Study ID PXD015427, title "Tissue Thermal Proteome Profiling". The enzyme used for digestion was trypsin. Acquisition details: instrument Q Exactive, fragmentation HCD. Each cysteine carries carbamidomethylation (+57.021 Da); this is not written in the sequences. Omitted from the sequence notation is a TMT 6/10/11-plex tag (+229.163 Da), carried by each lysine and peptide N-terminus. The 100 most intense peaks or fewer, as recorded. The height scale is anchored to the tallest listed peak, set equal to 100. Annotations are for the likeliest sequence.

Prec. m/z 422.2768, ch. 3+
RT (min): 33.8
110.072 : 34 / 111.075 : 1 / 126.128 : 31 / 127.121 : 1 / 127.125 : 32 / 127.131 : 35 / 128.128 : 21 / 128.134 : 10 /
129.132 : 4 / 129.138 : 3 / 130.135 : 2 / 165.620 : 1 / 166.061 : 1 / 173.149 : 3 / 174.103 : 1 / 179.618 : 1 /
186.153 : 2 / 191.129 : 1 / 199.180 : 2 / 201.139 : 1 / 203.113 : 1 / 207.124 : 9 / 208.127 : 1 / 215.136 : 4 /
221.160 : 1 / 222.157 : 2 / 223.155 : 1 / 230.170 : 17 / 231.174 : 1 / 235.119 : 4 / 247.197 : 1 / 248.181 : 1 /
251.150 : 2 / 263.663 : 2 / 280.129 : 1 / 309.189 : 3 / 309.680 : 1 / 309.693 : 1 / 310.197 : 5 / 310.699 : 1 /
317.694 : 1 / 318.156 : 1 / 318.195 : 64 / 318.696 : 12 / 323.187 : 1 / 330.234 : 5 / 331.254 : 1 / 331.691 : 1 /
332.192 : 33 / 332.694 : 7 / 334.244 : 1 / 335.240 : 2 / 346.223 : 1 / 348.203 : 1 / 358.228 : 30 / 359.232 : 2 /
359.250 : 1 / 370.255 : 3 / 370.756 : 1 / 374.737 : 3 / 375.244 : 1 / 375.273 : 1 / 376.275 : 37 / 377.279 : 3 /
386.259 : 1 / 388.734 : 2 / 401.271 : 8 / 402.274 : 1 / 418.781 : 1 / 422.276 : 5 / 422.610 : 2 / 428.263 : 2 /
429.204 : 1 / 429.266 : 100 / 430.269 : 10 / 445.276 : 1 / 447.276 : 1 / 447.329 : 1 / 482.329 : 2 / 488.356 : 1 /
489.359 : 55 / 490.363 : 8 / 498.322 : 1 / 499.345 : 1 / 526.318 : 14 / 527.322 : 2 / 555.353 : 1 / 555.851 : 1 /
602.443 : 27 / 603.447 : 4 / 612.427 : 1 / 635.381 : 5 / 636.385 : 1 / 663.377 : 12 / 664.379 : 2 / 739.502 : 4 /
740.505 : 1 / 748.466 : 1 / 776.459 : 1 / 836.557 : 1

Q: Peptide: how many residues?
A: Length: 7 residues.

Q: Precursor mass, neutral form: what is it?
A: Neutral mass: 1263.809 Da; formula: (m/z − 1.00728) × 3.

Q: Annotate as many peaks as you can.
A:
376.275,y1
489.359,y2
602.443,y3
739.502,y4
370.255,y4^2+
836.557,y5
418.781,y5^2+
358.228,b1
429.266,b2
526.318,b3
663.377,b4
332.192,b4^2+
776.459,b5
388.734,b5^2+
445.276,b6^2+
359.250,y1-NH3
323.187,b4-H2O^2+
330.234,a1
401.271,a2
498.322,a3
635.381,a4
748.466,a5
422.276,parent^3+
207.124,int. PH-CO
223.155,int. HL-CO
235.119,int. PH
251.150,int. HL
348.203,int. PHL
110.072,H immonium
230.170,cleaved tag
126.128,reporter ion
127.121,reporter ion
127.125,reporter ion
127.131,reporter ion
128.128,reporter ion
128.134,reporter ion
129.132,reporter ion
129.138,reporter ion
130.135,reporter ion
111.075,H immonium M+1
208.127,int. PH-CO M+1
231.174,cleaved tag M+1
332.694,b4^2+ M+1
359.232,b1 M+1
370.756,y4^2+ M+1
377.279,y1 M+1
402.274,a2 M+1
422.610,parent^3+ M+1
430.269,b2 M+1
490.363,y2 M+1
527.322,b3 M+1
603.447,y3 M+1
636.385,a4 M+1
664.379,b4 M+1
740.505,y4 M+1

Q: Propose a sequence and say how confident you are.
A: QAPHLLK
Confidence: 99%

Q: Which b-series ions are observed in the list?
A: b1, b2, b3, b4, b5 and b6.